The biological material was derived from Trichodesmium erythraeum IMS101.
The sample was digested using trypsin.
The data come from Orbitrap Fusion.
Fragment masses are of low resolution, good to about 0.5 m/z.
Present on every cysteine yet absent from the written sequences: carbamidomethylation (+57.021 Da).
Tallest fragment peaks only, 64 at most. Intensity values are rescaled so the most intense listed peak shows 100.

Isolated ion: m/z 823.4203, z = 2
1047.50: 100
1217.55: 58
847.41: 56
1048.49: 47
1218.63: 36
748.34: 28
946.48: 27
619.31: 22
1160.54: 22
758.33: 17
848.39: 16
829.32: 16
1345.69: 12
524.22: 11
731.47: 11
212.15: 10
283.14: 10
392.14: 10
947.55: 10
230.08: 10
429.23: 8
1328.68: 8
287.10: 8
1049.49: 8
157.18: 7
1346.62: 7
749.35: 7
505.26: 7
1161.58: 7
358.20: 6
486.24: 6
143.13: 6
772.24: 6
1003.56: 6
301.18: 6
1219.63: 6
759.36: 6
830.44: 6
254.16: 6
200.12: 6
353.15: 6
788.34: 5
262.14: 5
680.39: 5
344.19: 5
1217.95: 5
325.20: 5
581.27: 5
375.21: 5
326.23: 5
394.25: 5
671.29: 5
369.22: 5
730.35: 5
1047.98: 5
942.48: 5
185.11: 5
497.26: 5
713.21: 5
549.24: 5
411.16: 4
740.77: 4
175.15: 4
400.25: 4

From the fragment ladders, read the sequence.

Precursor at m/z 823.4203 and 2+, hence neutral mass 1644.826 Da.

Take water plus a proton (19.018) as the start and read the y series from the C-terminus:
y1 175.15: +156.13 = R
y3 392.14: +216.99 = maybe C(+57.02) + G; order not shown
y4 505.26: +113.12 = L/I
y5 619.31: +114.05 = N
y6 748.34: +129.03 = E
y7 847.41: +99.07 = V
y8 946.48: +99.07 = V
y9 1047.50: +101.02 = T
y10 1160.54: +113.04 = L/I
y11 1217.55: +57.01 = G
y12 1345.69: +128.14 = K/Q
From: last y ion; to: whole peptide (MH+); difference: 300.14 = maybe H + Y, or N + W; order not shown

The b ions, taken from the N-terminus, build up from a proton (1.007):
b2 143.13: +142.12 = a mass that would fit A + A
b3 230.08: +86.95 = S
b4 301.18: +71.10 = A
b5 429.23: +128.05 = K/Q
b6 486.24: +57.01 = G

These steps get as far as [142.12 Da]SA(K/Q)GLTVVENL[216.99 Da]R, leaving the gaps open. Each L may be isoleucine.

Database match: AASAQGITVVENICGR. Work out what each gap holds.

AA weighs 142.074, for the gap of 142.12.
C(cam)G weighs 217.052, for the gap of 216.99.
The peptide's calculated mass is 1644.825 Da.

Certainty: firm
Fragment matches:
- b2, 143.13
- y1-H2O, 157.18
- y1, 175.15
- b3-H2O, 212.15
- b3, 230.08
- b4-H2O, 283.14
- b4, 301.18
- y3-NH3, 375.21
- y3, 392.14
- b5-H2O, 411.16
- b5, 429.23
- b6, 486.24
- y4, 505.26
- y9²⁺, 524.22
- b7-H2O, 581.27
- y5, 619.31
- y6-H2O, 730.35
- y6, 748.34
- y6 iso1, 749.35
- y7-H2O, 829.32
- y7, 847.41
- y7 iso1, 848.39
- y8, 946.48
- y8 iso1, 947.55
- y9, 1047.50
- y10, 1160.54
- y10 iso1, 1161.58
- y11, 1217.55
- y12-NH3, 1328.68
- y12, 1345.69
- y12 iso1, 1346.62